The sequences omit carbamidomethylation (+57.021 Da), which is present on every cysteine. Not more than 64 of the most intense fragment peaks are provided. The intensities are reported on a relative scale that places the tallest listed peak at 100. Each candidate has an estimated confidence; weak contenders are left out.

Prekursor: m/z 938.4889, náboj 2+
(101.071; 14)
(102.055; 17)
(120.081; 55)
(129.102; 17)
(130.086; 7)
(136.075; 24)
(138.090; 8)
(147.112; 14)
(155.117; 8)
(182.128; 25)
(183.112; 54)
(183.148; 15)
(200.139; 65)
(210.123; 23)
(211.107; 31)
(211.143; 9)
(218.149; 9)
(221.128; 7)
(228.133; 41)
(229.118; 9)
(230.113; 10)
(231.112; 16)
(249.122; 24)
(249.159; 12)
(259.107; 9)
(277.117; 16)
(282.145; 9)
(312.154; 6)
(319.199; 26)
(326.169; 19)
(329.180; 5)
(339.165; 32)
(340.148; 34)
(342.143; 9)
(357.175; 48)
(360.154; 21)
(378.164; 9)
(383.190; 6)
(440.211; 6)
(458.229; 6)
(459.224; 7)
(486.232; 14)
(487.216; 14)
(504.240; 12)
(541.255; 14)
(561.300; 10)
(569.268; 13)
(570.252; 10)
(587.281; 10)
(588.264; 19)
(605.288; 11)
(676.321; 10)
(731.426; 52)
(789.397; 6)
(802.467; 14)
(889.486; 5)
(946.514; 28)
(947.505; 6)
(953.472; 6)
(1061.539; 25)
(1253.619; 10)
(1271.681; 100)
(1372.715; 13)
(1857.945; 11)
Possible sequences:
- QVEFTPLDGSAPTTITAK (confidence 99%)
Mods: none; Formula: C83H134N20O29; Calculated mass: 1874.9626 Da; Matched intensity: 78%; Bonds covered: 12 of 17; Observed mass: 1874.963 Da
Peak labels:
(101.071; 14) <a1>
(102.055; 17) <immonium E>
(120.081; 55) <immonium F>
(129.102; 17) <y1-H2O>
(130.086; 7) <y1-NH3>
(136.075; 24) <none>
(138.090; 8) <none>
(147.112; 14) <y1>
(155.117; 8) <none>
(182.128; 25) <none>
(183.112; 54) <none>
(183.148; 15) <int PL-CO>
(200.139; 65) <a2>
(210.123; 23) <b2-H2O>
(211.107; 31) <b2-NH3>
(211.143; 9) <int PL>
(218.149; 9) <y2>
(221.128; 7) <int FT-CO>
(228.133; 41) <b2>
(229.118; 9) <int VE>
(230.113; 10) <none>
(231.112; 16) <int FT-H2O>
(249.122; 24) <int FT>
(249.159; 12) <none>
(259.107; 9) <int EF-H2O>
(277.117; 16) <int EF>
(282.145; 9) <none>
(312.154; 6) <none>
(319.199; 26) <y3>
(326.169; 19) <int PLD>
(329.180; 5) <a3>
(339.165; 32) <b3-H2O>
(340.148; 34) <b3-NH3>
(342.143; 9) <none>
(357.175; 48) <b3>
(360.154; 21) <int EFT-H2O>
(378.164; 9) <int EFT>
(383.190; 6) <int PLDG>
(440.211; 6) <none>
(458.229; 6) <none>
(459.224; 7) <none>
(486.232; 14) <b4-H2O>
(487.216; 14) <b4-NH3>
(504.240; 12) <b4>
(541.255; 14) <int PLDGSA>
(561.300; 10) <none>
(569.268; 13) <none>
(570.252; 10) <none>
(587.281; 10) <b5-H2O>
(588.264; 19) <b5-NH3>
(605.288; 11) <b5>
(676.321; 10) <none>
(731.426; 52) <y7>
(789.397; 6) <none>
(802.467; 14) <y8>
(889.486; 5) <y9>
(946.514; 28) <y10>
(947.505; 6) <none>
(953.472; 6) <none>
(1061.539; 25) <y11>
(1253.619; 10) <none>
(1271.681; 100) <y13>
(1372.715; 13) <y14>
(1857.945; 11) <none>

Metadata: Digestion protease: trypsin. Which instrument? Q Exactive. Multiply charged fragments may be listed at their singly charged m/z, since the data were charge-deconvoluted.